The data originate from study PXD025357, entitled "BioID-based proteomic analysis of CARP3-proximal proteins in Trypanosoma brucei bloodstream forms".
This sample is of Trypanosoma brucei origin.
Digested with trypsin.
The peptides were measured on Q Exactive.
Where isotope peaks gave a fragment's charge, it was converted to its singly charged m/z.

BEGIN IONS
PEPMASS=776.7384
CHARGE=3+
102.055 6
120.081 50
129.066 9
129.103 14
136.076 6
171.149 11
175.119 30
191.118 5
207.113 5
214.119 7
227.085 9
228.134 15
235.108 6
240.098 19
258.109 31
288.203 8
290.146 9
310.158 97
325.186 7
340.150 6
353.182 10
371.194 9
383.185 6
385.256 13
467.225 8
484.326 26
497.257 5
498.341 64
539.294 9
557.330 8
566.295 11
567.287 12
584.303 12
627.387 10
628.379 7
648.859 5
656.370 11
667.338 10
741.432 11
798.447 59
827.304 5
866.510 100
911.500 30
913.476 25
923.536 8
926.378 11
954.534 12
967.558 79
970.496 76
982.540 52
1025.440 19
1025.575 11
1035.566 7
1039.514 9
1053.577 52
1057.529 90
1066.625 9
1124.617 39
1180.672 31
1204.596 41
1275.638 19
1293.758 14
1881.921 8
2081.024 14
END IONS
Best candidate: TKDVLK[Biotin]AAAFSGDGNEPIIR (confidence 90%)
Modified residues: biotinylation on K6 | Molecular formula: C102H166N28O32S | Monoisotopic mass: 2327.1944 Da | Precursor error: -0.4 ppm | Matched intensity: 51% | Protein match: GRAM domain-containing protein (Tb09.160.5200, Q38EN1) | Protein positions: 177-196 | Neutral mass: 2327.193 Da
Ion assignments:
m/z 102.055: Imm-E
m/z 120.081: Imm-F
m/z 175.119: y1
m/z 207.113: FS-28 internal
m/z 214.119: AAA internal
m/z 235.108: FS internal
m/z 288.203: y2
m/z 497.257: K[Biotin]AA internal
m/z 498.341: y4
m/z 557.330: b5
m/z 627.387: y5
m/z 741.432: y6
m/z 798.447: y7
m/z 911.500: b6
m/z 913.476: y8
m/z 970.496: y9
m/z 982.540: b7
m/z 1025.575: a8
m/z 1035.566: b8-18
m/z 1039.514: y10-18
m/z 1053.577: b8
m/z 1057.529: y10
m/z 1124.617: b9
m/z 1204.596: y11
m/z 1275.638: y12